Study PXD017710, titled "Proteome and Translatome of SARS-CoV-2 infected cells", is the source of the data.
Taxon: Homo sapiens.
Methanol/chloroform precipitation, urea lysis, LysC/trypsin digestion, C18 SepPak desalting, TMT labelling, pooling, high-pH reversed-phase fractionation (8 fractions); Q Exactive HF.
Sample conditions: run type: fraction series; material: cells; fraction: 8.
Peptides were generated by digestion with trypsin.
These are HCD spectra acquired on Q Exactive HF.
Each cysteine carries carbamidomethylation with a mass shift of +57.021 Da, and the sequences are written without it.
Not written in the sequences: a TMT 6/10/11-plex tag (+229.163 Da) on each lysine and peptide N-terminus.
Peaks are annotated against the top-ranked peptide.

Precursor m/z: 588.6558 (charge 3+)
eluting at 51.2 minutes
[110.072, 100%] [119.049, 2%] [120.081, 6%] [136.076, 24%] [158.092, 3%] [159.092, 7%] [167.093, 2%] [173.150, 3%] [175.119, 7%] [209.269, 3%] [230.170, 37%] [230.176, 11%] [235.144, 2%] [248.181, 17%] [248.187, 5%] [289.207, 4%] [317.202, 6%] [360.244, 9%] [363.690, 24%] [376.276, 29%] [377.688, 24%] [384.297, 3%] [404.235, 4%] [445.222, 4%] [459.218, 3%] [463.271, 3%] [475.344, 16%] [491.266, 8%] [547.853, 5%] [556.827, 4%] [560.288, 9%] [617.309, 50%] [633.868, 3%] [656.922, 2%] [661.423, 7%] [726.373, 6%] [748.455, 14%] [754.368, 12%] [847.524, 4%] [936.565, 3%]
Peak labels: [(110.072, "H immonium"), (617.309, "b5"), (230.170, "intact tag"), (376.276, "y1"), (377.688, "b6++"), (136.076, "Y immonium"), (475.344, "y2"), (748.455, "y4"), (754.368, "b6"), (560.288, "b4"), (491.266, "b3"), (159.092, "W immonium"), (661.423, "y3"), (317.202, "b1"), (726.373, "a6"), (404.235, "b2"), (847.524, "y5"), (289.207, "a1"), (459.218, "b7++"), (463.271, "a3")]
First choice: SSSS[-18.0106]GHYVSWVK
Certainty: fairly confident
Theoretical neutral mass: 1762.9408 Da
Precursor error: +2.7 ppm
Matched intensity: 75%
Bond coverage: 11 of 11
Source protein: Ubiquitin carboxyl-terminal hydrolase 14 (USP14, P54578)
Position in protein: 430-441
Taxon: Homo sapiens
Precursor neutral mass: 1762.946 Da
Order taken from the database: none